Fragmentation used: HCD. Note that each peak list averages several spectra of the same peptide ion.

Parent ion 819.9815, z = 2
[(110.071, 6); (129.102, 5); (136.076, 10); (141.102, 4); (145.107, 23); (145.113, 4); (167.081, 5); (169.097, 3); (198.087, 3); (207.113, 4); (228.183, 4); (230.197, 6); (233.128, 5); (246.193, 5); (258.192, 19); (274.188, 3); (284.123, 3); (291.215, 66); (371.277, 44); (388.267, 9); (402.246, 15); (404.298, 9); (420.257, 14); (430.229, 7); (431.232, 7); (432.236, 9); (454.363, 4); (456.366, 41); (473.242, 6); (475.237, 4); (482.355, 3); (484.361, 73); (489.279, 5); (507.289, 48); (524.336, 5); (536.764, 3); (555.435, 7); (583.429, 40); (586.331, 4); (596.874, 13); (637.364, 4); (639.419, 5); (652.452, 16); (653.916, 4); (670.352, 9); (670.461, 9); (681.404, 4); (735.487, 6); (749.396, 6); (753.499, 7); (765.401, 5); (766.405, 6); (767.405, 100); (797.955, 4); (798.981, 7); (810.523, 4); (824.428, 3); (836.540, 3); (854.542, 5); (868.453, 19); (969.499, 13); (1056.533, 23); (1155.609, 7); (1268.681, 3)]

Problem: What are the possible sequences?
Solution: {"(itraq4)-LLIVSTTPYSEK(itraq4)": "99%"}

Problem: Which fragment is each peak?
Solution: 136.08 [Y immonium] | 145.11 [cleaved tag] | 230.20 [a1] | 258.19 [b1] | 274.19 [y1-NH3] | 291.22 [y1] | 371.28 [b2] | 402.25 [y2-H2O] | 420.26 [y2] | 456.37 [a3] | 484.36 [b3] | 489.28 [y3-H2O] | 507.29 [y3] | 555.44 [a4] | 583.43 [b4] | 652.45 [b5-H2O] | 670.35 [y4] | 670.46 [b5] | 749.40 [y5-H2O] | 753.50 [b6-H2O] | 767.41 [y5] | 854.54 [b7-H2O] | 868.45 [y6] | 969.50 [y7] | 1056.53 [y8] | 1155.61 [y9] | 1268.68 [y10]

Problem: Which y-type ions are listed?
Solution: y1, y2, y3, y4, y5, y6, y7, y8, y9 and y10.